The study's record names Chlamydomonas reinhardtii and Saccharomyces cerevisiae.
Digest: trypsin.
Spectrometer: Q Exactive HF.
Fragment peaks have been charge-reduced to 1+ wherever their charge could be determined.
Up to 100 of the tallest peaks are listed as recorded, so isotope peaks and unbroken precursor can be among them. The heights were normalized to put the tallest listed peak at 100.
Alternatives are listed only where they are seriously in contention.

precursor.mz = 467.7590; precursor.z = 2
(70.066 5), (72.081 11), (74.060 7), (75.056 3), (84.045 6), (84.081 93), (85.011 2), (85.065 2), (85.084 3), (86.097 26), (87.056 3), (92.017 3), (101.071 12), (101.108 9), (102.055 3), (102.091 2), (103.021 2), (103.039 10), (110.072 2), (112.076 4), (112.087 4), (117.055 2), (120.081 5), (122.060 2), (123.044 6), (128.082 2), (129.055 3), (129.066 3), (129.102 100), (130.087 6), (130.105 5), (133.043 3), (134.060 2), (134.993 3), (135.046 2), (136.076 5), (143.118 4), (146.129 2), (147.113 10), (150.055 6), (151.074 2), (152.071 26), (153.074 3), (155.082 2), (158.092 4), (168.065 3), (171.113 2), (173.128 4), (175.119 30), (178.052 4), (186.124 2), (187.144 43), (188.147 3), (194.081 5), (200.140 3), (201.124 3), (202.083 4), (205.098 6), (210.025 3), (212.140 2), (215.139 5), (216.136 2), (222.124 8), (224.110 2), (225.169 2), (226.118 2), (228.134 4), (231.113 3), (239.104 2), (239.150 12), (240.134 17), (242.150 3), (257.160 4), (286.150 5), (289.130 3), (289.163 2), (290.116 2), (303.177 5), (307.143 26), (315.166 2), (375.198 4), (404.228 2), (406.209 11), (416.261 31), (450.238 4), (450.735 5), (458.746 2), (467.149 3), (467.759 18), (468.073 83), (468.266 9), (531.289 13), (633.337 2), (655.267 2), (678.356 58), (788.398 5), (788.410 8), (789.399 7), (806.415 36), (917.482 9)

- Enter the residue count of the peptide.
  Length: 7 residues.

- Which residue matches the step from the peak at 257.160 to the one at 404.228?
  The gap amounts to 147.068; the matching residue is phenylalanine (F) at residue mass 147.068.

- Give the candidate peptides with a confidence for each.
  KQFDLQR
P(correct): 99%
Other possibilities: none in contention

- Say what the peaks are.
  175.119 y1 +R | 303.177 y2 +Q | 416.261 y3 +L | 531.289 y4 +D | 678.356 y5 +F | 806.415 y6 +Q | 257.160 b2 +KQ | 404.228 b3 +F | 158.092 y1-NH3 | 286.150 y2-NH3 | 788.410 y6-H2O | 239.150 b2-H2O | 240.134 b2-NH3 | 101.108 a1 | 467.759 parent^2 | 84.045 Q-NH3 immonium | 84.081 K-NH3 immonium | 86.097 L/I immonium | 101.071 Q immonium | 112.087 R-NH3 immonium | 120.081 F immonium | 85.084 K-NH3 immonium M+1

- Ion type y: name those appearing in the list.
  y1, y2, y3, y4, y5 and y6.